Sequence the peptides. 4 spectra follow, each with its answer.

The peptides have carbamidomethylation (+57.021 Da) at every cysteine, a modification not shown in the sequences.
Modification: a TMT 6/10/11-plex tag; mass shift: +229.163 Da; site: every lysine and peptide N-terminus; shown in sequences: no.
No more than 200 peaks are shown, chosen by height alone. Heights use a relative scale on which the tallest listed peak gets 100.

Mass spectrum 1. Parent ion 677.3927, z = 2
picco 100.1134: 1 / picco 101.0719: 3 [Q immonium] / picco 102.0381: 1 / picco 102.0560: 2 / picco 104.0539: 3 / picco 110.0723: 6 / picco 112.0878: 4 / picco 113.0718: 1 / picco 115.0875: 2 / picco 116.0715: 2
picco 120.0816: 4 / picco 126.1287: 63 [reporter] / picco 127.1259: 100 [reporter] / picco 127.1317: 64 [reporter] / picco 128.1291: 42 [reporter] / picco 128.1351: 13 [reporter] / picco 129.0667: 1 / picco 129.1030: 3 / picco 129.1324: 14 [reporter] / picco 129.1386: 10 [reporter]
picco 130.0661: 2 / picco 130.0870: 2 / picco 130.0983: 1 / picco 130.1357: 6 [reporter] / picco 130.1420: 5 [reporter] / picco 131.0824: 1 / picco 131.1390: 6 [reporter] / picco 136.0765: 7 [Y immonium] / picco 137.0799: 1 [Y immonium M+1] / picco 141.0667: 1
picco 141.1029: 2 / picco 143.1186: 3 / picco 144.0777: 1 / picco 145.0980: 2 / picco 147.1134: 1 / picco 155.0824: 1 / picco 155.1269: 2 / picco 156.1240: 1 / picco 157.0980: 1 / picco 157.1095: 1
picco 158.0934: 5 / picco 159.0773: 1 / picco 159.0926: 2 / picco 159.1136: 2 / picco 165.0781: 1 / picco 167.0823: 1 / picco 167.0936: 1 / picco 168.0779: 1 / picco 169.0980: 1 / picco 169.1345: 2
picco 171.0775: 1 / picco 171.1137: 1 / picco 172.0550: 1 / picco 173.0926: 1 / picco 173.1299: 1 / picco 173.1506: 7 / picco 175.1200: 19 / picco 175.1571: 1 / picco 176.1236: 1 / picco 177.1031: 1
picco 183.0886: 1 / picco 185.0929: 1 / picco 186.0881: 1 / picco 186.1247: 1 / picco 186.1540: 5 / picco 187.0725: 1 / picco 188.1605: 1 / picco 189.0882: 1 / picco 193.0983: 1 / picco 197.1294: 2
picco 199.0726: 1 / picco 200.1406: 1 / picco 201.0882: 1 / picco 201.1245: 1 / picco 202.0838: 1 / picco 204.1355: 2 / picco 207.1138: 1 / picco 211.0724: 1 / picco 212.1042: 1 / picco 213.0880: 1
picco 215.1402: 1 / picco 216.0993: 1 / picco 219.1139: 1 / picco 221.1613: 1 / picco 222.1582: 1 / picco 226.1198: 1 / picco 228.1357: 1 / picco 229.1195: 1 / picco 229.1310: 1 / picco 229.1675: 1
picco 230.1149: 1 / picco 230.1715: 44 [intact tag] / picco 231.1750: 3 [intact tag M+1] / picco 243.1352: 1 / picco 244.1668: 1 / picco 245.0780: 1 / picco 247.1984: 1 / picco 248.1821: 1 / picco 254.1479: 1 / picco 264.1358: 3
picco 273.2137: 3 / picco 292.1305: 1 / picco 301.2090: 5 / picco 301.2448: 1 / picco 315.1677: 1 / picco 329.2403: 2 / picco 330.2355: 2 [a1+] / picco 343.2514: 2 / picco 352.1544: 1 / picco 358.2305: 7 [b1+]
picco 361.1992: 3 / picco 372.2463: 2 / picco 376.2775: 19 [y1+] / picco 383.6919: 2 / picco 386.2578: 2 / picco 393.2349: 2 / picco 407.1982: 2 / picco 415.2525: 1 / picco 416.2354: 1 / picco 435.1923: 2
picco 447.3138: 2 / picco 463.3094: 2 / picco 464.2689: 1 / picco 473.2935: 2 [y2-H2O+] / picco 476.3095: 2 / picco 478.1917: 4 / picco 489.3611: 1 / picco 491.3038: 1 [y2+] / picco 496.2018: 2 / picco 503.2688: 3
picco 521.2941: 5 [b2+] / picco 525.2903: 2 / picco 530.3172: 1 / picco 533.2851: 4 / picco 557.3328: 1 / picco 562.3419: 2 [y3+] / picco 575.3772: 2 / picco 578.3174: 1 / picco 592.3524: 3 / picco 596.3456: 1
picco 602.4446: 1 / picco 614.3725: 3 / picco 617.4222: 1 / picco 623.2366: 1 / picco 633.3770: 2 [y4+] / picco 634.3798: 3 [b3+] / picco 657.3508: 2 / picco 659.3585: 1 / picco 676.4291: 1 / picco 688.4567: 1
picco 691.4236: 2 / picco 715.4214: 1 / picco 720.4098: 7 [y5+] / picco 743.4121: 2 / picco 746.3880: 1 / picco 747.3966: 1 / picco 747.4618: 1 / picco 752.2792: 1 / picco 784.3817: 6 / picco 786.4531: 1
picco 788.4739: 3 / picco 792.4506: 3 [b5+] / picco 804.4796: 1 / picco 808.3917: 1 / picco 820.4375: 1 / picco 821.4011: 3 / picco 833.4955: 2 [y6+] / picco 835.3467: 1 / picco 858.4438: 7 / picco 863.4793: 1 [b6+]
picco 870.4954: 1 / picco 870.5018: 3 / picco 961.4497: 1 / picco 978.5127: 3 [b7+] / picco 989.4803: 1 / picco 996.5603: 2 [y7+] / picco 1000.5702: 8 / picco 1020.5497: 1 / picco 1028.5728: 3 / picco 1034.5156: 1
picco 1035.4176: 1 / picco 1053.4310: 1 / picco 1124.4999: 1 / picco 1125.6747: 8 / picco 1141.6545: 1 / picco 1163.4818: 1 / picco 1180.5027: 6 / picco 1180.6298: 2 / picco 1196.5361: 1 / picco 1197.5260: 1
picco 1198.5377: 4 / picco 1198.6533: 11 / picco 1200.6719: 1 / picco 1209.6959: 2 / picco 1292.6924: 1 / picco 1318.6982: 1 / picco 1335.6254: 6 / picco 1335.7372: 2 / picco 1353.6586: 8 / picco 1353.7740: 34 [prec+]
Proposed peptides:
- QYLSAADK, 99%
Formula: C55[13C]8H102N12[15N]2O18; Share of listed intensity explained: 60%; Neutral mass: 1352.771 Da

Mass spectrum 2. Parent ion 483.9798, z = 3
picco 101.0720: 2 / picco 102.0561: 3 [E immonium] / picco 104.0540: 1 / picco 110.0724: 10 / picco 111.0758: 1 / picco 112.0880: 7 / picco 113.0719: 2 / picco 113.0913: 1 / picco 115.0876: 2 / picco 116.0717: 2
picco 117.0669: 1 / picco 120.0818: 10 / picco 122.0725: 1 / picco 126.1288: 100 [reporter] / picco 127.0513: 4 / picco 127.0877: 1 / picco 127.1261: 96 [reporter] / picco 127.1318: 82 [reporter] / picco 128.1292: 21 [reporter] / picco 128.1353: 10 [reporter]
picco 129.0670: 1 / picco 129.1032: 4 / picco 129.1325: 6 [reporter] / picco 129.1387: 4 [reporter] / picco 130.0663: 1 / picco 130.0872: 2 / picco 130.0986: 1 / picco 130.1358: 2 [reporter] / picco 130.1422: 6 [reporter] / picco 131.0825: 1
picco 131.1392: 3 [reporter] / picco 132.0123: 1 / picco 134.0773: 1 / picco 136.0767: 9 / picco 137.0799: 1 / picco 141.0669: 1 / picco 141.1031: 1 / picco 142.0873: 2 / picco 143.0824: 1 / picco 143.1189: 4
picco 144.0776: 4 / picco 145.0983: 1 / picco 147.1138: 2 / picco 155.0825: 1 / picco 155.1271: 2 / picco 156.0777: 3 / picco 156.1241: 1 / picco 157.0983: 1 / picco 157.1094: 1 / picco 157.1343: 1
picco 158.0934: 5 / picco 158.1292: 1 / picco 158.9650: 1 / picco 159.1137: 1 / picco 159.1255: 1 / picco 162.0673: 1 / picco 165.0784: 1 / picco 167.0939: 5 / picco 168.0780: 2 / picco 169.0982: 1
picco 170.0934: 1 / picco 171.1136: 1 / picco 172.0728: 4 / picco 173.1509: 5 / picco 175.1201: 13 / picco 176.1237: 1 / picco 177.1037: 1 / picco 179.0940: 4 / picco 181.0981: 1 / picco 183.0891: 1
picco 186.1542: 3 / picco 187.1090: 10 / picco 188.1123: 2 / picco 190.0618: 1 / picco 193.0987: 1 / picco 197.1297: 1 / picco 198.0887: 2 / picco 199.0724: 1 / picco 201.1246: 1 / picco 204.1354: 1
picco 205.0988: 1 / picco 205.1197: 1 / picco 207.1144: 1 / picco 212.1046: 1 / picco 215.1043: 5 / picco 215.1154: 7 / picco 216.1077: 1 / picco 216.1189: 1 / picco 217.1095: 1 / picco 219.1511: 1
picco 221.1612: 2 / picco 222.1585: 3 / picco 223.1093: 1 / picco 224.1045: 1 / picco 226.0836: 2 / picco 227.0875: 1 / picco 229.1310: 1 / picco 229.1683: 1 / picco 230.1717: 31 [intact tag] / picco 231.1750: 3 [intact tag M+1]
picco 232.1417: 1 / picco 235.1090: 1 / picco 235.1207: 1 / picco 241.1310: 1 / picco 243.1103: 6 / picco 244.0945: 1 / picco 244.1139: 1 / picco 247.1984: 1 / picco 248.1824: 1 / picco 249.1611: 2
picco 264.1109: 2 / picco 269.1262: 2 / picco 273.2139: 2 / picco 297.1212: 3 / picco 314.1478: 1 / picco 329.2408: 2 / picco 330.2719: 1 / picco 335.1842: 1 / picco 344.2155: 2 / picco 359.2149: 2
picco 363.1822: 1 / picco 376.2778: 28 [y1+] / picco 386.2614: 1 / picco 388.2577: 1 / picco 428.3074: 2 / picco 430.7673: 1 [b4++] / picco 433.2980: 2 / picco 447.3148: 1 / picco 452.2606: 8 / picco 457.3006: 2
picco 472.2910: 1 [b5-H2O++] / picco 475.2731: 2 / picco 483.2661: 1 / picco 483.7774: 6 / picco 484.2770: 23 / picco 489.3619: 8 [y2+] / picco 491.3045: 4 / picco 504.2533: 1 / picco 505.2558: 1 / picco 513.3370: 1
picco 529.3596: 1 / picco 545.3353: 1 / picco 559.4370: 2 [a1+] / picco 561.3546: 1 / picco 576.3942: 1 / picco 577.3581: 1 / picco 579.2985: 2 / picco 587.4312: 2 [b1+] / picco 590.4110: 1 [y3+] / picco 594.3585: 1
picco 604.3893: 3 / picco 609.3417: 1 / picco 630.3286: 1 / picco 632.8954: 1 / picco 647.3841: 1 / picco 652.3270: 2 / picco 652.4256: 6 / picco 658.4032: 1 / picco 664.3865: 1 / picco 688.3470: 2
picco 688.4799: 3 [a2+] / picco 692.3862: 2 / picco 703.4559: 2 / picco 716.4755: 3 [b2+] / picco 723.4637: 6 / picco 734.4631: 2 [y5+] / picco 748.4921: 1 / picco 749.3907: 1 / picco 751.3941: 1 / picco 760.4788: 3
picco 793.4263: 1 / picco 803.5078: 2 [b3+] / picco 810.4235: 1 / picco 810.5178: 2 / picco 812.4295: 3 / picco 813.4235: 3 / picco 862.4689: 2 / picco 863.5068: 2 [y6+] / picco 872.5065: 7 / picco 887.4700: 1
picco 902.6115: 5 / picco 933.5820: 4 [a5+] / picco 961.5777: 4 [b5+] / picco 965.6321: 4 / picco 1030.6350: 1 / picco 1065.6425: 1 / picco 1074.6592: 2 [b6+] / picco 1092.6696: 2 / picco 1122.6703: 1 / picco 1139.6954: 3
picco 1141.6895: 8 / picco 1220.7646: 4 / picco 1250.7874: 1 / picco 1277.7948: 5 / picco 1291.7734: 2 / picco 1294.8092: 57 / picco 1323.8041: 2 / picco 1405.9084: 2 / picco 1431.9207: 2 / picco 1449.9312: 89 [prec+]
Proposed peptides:
- KESGTIK, 90%
Formula: C56[13C]12H119N12[15N]3O18; Share of listed intensity explained: 54%; Neutral mass: 1448.918 Da

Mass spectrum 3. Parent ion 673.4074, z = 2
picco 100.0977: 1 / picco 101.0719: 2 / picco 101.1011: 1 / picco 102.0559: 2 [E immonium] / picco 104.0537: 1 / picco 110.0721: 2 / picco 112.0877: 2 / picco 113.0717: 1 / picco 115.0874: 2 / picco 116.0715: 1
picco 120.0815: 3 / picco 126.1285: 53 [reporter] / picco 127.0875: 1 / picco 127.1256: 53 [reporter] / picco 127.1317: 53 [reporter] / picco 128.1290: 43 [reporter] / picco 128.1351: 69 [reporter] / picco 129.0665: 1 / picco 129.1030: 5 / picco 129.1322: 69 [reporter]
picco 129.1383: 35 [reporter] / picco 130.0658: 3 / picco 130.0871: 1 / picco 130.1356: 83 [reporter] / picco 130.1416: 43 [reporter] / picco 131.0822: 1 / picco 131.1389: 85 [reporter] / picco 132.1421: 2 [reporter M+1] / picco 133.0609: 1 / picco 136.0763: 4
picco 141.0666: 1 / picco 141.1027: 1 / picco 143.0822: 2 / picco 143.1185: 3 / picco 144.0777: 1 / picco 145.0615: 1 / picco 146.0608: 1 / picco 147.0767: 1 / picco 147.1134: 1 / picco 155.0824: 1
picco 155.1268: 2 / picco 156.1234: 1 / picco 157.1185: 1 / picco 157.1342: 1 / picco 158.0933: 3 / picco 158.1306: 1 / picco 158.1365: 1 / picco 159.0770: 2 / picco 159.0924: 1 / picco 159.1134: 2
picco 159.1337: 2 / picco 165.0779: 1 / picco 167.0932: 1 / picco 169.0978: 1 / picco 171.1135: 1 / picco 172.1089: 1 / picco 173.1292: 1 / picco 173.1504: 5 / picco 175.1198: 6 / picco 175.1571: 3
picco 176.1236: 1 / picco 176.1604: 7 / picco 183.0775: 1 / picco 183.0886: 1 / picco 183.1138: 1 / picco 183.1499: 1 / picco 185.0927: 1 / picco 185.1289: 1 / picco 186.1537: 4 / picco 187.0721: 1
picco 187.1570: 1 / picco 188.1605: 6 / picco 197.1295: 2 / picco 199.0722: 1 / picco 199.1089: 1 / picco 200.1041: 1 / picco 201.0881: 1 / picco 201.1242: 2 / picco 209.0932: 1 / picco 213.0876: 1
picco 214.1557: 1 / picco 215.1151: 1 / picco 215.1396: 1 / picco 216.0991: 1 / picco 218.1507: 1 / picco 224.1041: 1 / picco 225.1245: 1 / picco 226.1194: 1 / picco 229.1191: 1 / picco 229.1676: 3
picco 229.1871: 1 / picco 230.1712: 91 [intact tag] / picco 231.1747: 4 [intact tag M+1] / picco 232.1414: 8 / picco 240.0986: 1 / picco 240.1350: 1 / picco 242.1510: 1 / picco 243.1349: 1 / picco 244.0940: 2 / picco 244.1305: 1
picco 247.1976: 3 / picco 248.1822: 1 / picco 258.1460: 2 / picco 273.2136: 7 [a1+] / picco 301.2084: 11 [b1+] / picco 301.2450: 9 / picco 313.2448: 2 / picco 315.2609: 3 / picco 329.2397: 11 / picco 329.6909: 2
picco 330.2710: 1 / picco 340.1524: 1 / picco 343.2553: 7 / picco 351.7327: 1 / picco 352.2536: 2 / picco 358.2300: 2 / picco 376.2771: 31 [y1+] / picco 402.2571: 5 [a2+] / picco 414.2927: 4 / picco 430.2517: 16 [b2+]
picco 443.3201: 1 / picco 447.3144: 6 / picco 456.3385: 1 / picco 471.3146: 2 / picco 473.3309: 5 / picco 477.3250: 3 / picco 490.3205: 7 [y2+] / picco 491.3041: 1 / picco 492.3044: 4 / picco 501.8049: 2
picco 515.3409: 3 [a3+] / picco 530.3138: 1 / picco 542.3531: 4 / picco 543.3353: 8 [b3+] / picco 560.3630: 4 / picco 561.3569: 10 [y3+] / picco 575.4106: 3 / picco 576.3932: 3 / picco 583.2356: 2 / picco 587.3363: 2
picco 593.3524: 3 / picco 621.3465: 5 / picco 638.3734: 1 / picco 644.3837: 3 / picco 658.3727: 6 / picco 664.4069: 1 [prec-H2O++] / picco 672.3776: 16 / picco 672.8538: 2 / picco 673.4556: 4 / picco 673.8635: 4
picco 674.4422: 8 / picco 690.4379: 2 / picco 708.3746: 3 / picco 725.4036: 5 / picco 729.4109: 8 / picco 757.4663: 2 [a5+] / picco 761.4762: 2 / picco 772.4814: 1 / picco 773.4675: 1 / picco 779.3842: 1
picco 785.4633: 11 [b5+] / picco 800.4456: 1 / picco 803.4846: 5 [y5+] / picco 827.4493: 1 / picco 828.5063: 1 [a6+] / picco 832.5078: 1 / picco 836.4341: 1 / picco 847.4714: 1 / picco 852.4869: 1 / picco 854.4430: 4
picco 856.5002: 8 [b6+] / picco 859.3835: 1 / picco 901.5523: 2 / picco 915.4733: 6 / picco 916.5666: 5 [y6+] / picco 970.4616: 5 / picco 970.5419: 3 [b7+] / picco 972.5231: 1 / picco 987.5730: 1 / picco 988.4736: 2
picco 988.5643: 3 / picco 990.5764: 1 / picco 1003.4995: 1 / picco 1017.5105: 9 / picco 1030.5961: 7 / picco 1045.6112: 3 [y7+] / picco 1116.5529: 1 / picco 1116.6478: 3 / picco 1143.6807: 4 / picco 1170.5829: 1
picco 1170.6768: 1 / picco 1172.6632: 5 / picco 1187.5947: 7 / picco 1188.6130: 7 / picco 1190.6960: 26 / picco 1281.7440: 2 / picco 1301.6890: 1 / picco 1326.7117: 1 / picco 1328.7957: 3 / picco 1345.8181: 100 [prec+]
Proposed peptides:
- AELELANK, 98%
Formula: C54[13C]8H106N12[15N]2O18; Share of listed intensity explained: 69%; Neutral mass: 1344.800 Da

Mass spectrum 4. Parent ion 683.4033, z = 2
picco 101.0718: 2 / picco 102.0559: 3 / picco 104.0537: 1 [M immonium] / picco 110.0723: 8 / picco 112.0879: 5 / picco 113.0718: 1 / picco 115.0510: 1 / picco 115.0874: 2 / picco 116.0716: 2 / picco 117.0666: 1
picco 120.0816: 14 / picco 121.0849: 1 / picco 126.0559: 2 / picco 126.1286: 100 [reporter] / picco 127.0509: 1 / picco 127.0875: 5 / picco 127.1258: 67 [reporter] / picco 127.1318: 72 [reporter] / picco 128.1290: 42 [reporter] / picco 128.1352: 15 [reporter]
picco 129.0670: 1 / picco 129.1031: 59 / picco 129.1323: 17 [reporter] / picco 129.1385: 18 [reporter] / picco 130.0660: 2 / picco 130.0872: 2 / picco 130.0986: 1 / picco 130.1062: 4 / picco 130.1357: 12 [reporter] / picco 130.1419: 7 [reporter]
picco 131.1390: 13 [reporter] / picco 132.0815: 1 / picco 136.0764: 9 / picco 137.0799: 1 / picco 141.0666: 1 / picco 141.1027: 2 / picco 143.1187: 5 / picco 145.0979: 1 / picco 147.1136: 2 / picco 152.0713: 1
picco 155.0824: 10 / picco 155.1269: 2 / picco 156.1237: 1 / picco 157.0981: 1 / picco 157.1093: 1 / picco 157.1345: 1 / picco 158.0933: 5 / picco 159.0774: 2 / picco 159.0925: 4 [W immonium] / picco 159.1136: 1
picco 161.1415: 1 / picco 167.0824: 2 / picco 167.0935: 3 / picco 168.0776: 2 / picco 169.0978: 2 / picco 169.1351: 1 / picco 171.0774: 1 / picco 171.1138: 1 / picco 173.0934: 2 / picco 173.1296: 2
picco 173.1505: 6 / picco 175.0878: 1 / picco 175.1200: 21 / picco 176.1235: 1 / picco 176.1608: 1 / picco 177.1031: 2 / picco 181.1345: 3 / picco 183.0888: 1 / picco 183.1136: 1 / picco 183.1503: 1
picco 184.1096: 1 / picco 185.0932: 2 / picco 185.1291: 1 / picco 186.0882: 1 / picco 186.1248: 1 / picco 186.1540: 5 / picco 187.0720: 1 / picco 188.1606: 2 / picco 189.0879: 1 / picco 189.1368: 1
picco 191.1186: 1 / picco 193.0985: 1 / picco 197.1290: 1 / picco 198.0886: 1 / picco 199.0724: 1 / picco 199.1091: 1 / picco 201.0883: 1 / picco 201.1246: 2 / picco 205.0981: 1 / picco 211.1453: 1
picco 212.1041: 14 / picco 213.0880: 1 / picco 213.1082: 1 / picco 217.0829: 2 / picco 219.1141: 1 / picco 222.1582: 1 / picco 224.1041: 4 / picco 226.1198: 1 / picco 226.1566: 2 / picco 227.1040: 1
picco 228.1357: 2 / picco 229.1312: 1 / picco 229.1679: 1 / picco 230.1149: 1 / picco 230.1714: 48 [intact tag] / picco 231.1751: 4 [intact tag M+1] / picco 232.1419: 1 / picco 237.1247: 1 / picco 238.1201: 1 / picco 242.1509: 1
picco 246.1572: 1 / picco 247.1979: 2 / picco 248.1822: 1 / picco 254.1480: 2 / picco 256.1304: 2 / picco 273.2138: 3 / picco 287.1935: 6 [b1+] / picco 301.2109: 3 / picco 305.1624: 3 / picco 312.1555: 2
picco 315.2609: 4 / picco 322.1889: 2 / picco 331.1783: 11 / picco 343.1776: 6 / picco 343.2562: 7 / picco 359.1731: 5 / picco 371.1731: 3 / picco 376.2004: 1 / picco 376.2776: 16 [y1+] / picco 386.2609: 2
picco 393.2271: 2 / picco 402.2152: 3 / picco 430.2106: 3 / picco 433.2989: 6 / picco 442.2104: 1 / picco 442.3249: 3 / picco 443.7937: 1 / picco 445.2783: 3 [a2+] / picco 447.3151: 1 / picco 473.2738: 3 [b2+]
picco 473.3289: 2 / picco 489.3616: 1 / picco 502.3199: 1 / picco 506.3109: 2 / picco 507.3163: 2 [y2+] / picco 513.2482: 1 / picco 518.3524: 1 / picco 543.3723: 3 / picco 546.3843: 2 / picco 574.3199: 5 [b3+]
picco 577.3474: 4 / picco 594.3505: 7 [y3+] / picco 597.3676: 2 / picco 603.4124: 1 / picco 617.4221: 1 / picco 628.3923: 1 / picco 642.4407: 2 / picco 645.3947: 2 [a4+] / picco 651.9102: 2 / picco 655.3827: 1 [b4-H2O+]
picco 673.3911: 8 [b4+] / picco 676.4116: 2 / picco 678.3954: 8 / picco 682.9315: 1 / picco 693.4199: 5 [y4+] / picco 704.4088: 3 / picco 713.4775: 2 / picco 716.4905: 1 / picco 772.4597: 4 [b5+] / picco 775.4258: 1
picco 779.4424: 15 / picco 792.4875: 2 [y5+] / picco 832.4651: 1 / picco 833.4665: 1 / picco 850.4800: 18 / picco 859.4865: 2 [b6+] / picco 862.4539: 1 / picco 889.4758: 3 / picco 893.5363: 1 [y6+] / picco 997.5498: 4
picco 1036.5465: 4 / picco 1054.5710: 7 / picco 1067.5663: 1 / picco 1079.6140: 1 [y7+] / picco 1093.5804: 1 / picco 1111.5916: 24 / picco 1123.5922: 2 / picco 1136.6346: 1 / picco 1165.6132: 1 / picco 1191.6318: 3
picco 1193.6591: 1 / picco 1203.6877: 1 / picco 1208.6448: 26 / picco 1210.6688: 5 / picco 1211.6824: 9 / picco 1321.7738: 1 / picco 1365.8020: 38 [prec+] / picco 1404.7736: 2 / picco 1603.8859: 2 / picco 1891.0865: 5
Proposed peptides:
- GWTVVSMK, 90%
Formula: C57[13C]8H106N12[15N]2O15S; Share of listed intensity explained: 49%; Neutral mass: 1364.792 Da

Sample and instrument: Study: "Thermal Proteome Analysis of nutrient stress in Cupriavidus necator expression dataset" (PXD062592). The sample derives from Cupriavidus necator H16. Digestion protease: trypsin. Instrument: Q Exactive. Processing: isotope clusters collapsed and converted to charge 1; other peaks left as measured.